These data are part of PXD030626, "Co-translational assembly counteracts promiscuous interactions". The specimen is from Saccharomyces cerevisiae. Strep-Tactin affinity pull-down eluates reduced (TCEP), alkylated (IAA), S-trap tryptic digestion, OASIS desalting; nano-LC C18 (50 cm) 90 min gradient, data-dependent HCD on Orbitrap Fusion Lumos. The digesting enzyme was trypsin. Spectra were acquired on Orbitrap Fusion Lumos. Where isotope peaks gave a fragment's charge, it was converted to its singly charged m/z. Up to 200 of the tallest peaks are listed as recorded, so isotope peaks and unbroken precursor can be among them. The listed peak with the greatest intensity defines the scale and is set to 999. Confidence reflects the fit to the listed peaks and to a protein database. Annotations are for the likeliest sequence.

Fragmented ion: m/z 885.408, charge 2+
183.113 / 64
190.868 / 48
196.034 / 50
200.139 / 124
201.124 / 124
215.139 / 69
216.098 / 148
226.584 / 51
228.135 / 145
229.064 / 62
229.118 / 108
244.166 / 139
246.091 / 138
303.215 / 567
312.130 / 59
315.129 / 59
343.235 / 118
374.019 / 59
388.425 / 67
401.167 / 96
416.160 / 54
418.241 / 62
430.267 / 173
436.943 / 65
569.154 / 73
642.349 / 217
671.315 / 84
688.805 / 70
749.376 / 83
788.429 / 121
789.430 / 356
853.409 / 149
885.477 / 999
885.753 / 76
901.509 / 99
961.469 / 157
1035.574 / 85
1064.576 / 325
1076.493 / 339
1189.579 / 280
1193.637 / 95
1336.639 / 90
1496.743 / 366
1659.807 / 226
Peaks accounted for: 343.235 (y3), 430.267 (y4), 642.349 (y6), 961.469 (y9), 1076.493 (y10), 1189.579 (y11), 1336.639 (y12), 246.091 (b2), 229.064 (b2-NH3), 416.160 (b4-H2O), 401.167 (TPDS internal)
Assignment: MNTSFIDSMTPDSPVK (99%)
Mods: none
Chemical formula: C75H120N18O27S2
Intensity explained: 25%
Backbone bonds with an ion: 8 of 15
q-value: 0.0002
Taxon: Saccharomyces cerevisiae
Precursor neutral mass: 1768.801 Da
Order taken from the database: M1-N2, T3-S4, S8-T10, P11-D12, P14-K16